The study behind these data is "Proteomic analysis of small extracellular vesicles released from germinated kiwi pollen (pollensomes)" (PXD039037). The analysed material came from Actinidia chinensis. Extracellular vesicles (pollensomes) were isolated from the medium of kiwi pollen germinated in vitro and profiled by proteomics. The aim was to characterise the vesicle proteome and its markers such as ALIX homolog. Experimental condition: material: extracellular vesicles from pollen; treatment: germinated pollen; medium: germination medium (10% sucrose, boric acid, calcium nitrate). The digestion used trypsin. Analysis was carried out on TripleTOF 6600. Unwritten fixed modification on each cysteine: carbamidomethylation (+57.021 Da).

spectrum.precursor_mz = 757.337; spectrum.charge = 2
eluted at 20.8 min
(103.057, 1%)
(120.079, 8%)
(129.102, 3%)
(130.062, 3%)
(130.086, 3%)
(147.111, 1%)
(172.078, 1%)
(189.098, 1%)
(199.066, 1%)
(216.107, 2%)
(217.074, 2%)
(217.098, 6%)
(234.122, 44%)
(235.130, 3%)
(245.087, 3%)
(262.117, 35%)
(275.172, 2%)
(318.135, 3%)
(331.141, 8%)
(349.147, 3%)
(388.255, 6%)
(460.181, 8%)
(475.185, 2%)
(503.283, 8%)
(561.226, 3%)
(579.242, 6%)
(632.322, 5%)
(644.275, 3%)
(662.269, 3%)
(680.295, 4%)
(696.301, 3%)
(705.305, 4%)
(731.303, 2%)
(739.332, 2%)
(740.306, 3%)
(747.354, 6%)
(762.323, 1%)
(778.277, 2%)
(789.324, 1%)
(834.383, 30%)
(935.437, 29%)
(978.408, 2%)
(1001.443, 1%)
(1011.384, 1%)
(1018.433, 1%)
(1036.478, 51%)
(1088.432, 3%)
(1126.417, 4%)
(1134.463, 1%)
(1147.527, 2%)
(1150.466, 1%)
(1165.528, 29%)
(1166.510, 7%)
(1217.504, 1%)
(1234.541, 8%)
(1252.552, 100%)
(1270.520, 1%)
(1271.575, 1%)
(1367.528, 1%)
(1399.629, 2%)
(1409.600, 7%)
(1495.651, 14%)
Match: NFSETTSDEDLQK (99%)
Calculated monoisotopic mass: 1512.6580 Da; Bond coverage: 12 of 12; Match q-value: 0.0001; Protein's organism: Actinidia chinensis; Measured neutral mass: 1512.659 Da; Order not fixed by the main ion series: none
Explained peaks:
120.079,immonium F
129.102,y1-18
130.086,y1-17
147.111,y1
234.122,a2
262.117,b2
275.172,y2
331.141,b3-18
349.147,b3
388.255,y3
460.181,b4-18
503.283,y4
561.226,b5-18
579.242,b5
632.322,y5
662.269,b6-18
680.295,b6
747.354,y6
834.383,y7
935.437,y8
1011.384,b9
1036.478,y9
1126.417,b10
1147.527,y10-18
1165.528,y10
1234.541,y11-18
1252.552,y11
1399.629,y12